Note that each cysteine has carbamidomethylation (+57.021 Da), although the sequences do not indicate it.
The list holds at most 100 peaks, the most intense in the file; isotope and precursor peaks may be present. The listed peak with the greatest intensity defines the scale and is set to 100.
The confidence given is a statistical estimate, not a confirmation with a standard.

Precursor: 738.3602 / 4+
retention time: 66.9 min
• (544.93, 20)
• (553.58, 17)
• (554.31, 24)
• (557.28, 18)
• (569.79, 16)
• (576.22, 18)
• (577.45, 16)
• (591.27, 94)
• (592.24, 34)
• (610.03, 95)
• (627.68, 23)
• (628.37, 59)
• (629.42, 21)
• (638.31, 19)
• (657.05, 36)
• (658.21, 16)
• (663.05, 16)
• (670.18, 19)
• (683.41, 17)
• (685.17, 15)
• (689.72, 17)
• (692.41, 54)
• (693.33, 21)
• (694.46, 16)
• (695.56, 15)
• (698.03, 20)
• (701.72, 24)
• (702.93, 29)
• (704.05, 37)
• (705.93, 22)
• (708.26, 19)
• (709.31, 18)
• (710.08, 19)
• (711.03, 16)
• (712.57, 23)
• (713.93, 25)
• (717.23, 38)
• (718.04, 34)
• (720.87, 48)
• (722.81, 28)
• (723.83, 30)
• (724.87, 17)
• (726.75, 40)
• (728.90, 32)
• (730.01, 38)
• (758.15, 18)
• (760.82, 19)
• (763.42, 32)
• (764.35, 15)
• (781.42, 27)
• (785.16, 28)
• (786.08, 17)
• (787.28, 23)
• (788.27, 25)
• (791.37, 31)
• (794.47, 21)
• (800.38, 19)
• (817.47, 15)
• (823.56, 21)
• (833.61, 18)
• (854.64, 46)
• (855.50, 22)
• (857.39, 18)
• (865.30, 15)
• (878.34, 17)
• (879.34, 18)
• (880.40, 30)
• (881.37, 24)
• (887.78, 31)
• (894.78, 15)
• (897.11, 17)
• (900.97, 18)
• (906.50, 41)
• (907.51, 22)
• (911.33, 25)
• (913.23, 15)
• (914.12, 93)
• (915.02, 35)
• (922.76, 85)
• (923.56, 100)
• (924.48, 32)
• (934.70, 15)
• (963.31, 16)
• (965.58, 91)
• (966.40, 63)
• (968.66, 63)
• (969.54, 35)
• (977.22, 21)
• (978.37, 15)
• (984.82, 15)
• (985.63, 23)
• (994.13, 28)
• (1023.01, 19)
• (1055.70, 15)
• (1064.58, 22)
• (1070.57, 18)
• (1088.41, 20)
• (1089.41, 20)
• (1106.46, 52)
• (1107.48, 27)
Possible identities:
* TISTTATTEAEPEVDNLLVSDATPDGFR: 90%
PTMs: none
Chemical formula: C125H200N32O50
Calculated mass: 2949.4091 Da
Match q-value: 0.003
Source protein: Isoform 2 of Tenascin (Tnc, Q80YX1-2)
Protein positions: 1428-1455
Organism: Mus musculus
Measured neutral mass: 2949.412 Da
Residues whose order the peaks leave open: T1-E9, A10-L17, S20-D21, P24-R28
Peak assignments: 591.27 = y5, 965.58 = y9, 966.40 = y9 isotope, 692.41 = y6, 906.50 = b9, 592.24 = y5 isotope, 763.42 = y7, 887.78 = b17++, 907.51 = b9 isotope, 1064.58 = y10, 693.33 = y6 isotope, 1023.01 = y19++, 764.35 = y7 isotope

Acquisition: Sample source (organism): Mus musculus. Experimental condition: material: pulmonary artery smooth muscle cells; genotype: BMPR2 mutant, PERK conditional knockout; treatment: hypoxia. Peptides were generated by digestion with trypsin. The spectra were recorded on Orbitrap Fusion ETD. Fragment tolerance: 0.5 m/z.